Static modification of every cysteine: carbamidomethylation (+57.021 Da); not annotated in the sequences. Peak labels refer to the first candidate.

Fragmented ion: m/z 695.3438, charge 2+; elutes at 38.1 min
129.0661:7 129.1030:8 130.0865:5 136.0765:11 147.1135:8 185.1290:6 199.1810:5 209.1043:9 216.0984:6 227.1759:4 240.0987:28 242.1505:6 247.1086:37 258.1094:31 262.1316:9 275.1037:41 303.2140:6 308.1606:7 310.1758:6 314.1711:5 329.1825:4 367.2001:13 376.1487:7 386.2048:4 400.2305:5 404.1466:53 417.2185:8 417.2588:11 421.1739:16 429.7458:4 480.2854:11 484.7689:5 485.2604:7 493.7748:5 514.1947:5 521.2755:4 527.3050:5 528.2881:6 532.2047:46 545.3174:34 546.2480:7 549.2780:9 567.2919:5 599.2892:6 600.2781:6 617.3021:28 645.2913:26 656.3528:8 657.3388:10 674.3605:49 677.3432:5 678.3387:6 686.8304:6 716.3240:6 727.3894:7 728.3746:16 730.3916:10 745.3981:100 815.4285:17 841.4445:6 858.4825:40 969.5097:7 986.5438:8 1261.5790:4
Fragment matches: 147.1135 (y1) | 303.2140 (y2) | 417.2588 (y3) | 545.3174 (y4) | 674.3605 (y5) | 745.3981 (y6) | 858.4825 (y7) | 429.7458 (y7^2) | 986.5438 (y8) | 493.7748 (y8^2) | 275.1037 (b2) | 404.1466 (b3) | 532.2047 (b4) | 645.2913 (b5) | 716.3240 (b6) | 129.1030 (y1-18) | 130.0865 (y1-17) | 400.2305 (y3-17) | 527.3050 (y4-18) | 528.2881 (y4-17) | 656.3528 (y5-18) | 657.3388 (y5-17) | 727.3894 (y6-18) | 728.3746 (y6-17) | 969.5097 (y8-17) | 484.7689 (y8-18^2) | 485.2604 (y8-17^2) | 514.1947 (b4-18) | 247.1086 (a2) | 376.1487 (a3) | 686.8304 (prec-17^2) | 185.1290 (int. LA) | 240.0987 (int. EQ-18) | 242.1505 (int. QL) | 258.1094 (int. EQ) | 314.1711 (int. LAE) | 421.1739 (int. YEQ) | 136.0765 (immonium Y)
Likeliest peptide: [-17.0265]-QYEQLAEQNRK
ID confidence: very strong
Modifications: cyclisation to pyroglutamate on the N-terminus
Formula: C59H92N18O21
Calculated monoisotopic mass: 1388.6684 Da
Precursor error: +3.3 ppm
Share of listed intensity explained: 77%
Source protein: Keratin, type I cytoskeletal 10 (KRT10, P13645)
Protein positions: 324-334

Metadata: The sample was sourced from Homo sapiens. MS/MS fragmentation: HCD.